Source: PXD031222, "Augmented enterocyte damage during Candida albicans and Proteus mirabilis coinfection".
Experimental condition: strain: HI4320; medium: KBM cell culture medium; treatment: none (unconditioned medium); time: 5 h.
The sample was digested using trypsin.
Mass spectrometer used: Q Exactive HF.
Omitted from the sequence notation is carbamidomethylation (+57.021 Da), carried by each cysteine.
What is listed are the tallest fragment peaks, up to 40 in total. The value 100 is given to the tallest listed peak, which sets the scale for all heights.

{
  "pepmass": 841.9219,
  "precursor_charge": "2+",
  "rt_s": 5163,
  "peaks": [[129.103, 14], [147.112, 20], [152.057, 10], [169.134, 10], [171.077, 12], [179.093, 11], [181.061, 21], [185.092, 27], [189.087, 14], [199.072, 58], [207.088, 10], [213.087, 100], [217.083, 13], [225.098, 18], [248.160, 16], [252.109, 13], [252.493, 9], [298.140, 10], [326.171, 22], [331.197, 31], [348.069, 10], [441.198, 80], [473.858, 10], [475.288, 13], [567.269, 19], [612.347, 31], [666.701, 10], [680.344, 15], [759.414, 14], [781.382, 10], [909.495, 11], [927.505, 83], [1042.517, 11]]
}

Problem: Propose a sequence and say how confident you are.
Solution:
#1 ESVPDLDPAFHNLTK, probability 99%

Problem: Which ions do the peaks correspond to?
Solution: 147.112 y1, 248.160 y2, 475.288 y4, 612.347 y5, 759.414 y6, 927.505 y8, 1042.517 y9, 217.083 b2, 129.103 y1-H2O, 909.495 y8-H2O, 199.072 b2-H2O, 298.140 b3-H2O, 189.087 a2, 326.171 internal PDL, 441.198 internal PDLD, 567.269 internal PAFHN

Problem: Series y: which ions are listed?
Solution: y1, y2, y4, y5, y6, y8 and y9.

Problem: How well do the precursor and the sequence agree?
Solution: m/z calculated: 841.9229. Resulting error: -1.1 ppm.